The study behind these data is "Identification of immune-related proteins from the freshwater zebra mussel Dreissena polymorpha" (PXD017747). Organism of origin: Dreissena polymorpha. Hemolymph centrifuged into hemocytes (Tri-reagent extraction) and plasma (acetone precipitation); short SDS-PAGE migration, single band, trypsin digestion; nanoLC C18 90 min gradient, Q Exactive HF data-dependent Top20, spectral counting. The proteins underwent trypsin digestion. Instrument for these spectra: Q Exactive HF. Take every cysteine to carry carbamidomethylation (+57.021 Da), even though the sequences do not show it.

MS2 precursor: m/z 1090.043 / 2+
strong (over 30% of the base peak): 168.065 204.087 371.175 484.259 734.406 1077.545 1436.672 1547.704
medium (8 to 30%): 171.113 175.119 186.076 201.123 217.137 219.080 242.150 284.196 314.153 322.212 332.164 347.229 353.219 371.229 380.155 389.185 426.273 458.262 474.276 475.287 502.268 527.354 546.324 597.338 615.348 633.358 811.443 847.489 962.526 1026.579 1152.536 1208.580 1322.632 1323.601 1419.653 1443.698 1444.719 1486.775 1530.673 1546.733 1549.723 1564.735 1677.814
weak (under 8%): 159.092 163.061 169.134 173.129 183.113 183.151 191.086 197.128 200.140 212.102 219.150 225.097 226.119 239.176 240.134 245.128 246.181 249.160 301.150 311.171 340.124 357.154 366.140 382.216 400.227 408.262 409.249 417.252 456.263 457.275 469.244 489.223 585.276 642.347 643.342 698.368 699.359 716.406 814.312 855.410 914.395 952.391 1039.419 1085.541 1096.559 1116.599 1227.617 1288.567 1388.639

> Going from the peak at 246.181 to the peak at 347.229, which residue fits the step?
Observed difference: 101.048. Matching residue: threonine (T). Residue mass: 101.048.

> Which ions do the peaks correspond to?
246.181 [y2], 347.229 [y3], 475.287 [y4], 546.324 [y5], 633.358 [y6], 734.406 [y7], 847.489 [y8], 962.526 [y9], 1077.545 [y10], 1208.580 [y11], 1322.632 [y12], 1436.672 [y13], 1564.735 [y14], 1677.814 [y15], 171.113 [b2], 284.196 [b3], 371.229 [b4], 502.268 [b5], 615.348 [b6], 1546.733 [b14], 457.275 [y4-H2O], 458.262 [y4-NH3], 1419.653 [y13-NH3], 1547.704 [y14-NH3], 353.219 [b4-H2O], 484.259 [b5-H2O], 597.338 [b6-H2O], 474.276 [a5], 173.129 [int(LS-CO)], 183.113 [int(LS-H2O)], 191.086 [int(SM-CO)], 201.123 [int(LS)], 219.080 [int(SM)], 242.150 [int(IQ)], 301.150 [int(AQT)], 314.153 [int(LSM-H2O)], 332.164 [int(LSM)], 357.154 [int(QNN)]

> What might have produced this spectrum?
1. GILSMIQNNMDDITSAQTVK [99%]

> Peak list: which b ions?
b2, b3, b4, b5, b6 and b14.

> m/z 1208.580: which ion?
m/z 1208.580 represents y11, namely the last 11 residues (MDDITSAQTVK), charge 1+.

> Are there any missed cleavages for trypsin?
None.

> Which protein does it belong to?
Vitellogenin domain-containing protein (DPMN_085284, A0A9D3YGL5), residues 148 to 167 (shared; other genes: 1).